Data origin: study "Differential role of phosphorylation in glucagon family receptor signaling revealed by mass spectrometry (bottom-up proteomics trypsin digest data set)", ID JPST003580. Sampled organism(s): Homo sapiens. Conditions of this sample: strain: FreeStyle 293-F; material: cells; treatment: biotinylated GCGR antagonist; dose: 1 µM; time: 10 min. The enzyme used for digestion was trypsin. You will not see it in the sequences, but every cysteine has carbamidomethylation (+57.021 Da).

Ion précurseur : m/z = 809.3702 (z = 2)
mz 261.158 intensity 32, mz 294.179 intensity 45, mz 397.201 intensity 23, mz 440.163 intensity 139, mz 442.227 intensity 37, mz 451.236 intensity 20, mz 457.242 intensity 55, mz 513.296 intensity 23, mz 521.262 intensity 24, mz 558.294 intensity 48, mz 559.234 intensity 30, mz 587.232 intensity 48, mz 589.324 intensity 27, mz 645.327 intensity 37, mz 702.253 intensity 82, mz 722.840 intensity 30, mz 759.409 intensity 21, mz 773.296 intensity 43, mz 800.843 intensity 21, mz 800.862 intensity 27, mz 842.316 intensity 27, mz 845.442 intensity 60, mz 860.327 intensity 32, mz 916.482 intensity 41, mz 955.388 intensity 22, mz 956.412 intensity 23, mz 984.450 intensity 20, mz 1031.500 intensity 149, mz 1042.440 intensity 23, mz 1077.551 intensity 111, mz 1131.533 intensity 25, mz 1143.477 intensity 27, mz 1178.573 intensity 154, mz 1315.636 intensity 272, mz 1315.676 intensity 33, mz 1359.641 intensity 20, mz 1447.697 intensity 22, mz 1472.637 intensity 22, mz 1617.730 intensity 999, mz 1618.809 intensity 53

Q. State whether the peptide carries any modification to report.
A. Yes, record acetylation on the N-terminus.

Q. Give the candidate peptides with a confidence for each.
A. [+42.0106]-MEHFDASLSTYFK
Estimated probability: 0.99
Other contenders: none found

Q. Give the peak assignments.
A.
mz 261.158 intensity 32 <unassigned>, mz 294.179 intensity 45 <y2>, mz 397.201 intensity 23 <unassigned>, mz 440.163 intensity 139 <b3>, mz 442.227 intensity 37 <unassigned>, mz 451.236 intensity 20 <unassigned>, mz 457.242 intensity 55 <y3>, mz 513.296 intensity 23 <unassigned>, mz 521.262 intensity 24 <unassigned>, mz 558.294 intensity 48 <y4>, mz 559.234 intensity 30 <a4>, mz 587.232 intensity 48 <b4>, mz 589.324 intensity 27 <unassigned>, mz 645.327 intensity 37 <y5>, mz 702.253 intensity 82 <b5>, mz 722.840 intensity 30 <y12(2+)>, mz 759.409 intensity 21 <unassigned>, mz 773.296 intensity 43 <b6>, mz 800.843 intensity 21 <unassigned>, mz 800.862 intensity 27 <precursor-NH3(2+)>, mz 842.316 intensity 27 <b7-H2O>, mz 845.442 intensity 60 <y7>, mz 860.327 intensity 32 <b7>, mz 916.482 intensity 41 <y8>, mz 955.388 intensity 22 <b8-H2O>, mz 956.412 intensity 23 <unassigned>, mz 984.450 intensity 20 <unassigned>, mz 1031.500 intensity 149 <y9>, mz 1042.440 intensity 23 <b9-H2O>, mz 1077.551 intensity 111 <unassigned>, mz 1131.533 intensity 25 <unassigned>, mz 1143.477 intensity 27 <b10-H2O>, mz 1178.573 intensity 154 <y10>, mz 1315.636 intensity 272 <y11>, mz 1315.676 intensity 33 <unassigned>, mz 1359.641 intensity 20 <unassigned>, mz 1447.697 intensity 22 <unassigned>, mz 1472.637 intensity 22 <unassigned>, mz 1617.730 intensity 999 <precursor>, mz 1618.809 intensity 53 <unassigned>

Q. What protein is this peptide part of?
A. Very long chain fatty acid elongase 5 (ELOVL5, Q9NYP7), residues 1 to 13.

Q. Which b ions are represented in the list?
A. b3, b4, b5, b6 and b7.